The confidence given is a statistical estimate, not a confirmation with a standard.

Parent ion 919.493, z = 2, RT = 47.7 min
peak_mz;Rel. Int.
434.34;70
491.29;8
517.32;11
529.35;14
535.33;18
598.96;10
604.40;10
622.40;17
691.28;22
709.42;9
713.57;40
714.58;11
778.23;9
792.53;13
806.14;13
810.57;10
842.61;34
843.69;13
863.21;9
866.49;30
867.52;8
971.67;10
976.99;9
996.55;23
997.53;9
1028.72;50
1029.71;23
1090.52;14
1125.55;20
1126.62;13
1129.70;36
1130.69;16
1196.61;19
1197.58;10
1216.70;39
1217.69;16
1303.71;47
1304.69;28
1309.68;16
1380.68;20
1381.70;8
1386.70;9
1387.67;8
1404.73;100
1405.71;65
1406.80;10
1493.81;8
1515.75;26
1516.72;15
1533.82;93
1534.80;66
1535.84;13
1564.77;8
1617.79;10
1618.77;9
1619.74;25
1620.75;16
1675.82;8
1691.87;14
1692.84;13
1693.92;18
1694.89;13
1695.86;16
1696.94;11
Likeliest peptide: (+304.21)-ETSSTGEEALALAVR
P(correct): 99%
Alternatives: none close
Ion assignments: 434.34 (b(1)); 517.32 (b(2)-H2O); 529.35 (y(5)); 535.33 (b(2)); 604.40 (b(3)-H2O); 622.40 (b(3)); 709.42 (b(4)); 713.57 (y(7)); 714.58 (y(7) 13C); 792.53 (b(5)-H2O); 810.57 (b(5)); 842.61 (y(8)); 843.69 (y(8) 13C); 867.52 (b(6)); 971.67 (y(9)); 996.55 (b(7)); 997.53 (b(7) 13C); 1028.72 (y(10)); 1029.71 (y(10) 13C); 1125.55 (b(8)); 1126.62 (b(8) 13C); 1129.70 (y(11)); 1130.69 (y(11) 13C); 1196.61 (b(9)); 1197.58 (b(9) 13C); 1216.70 (y(12)); 1217.69 (y(12) 13C); 1303.71 (y(13)); 1304.69 (y(13) 13C); 1309.68 (b(10)); 1380.68 (b(11)); 1381.70 (b(11) 13C); 1404.73 (y(14)); 1405.71 (y(14) 13C); 1493.81 (b(12)); 1564.77 (b(13))

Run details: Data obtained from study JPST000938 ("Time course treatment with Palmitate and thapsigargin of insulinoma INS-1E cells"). This one is from Rattus rattus. Conditions of this sample: material: INS-1E insulinoma cells; strain: INS-1E. The protease used was trypsin. Measured on LTQ Orbitrap Velos (CID). Fragment masses are of low resolution, good to about 0.5 m/z.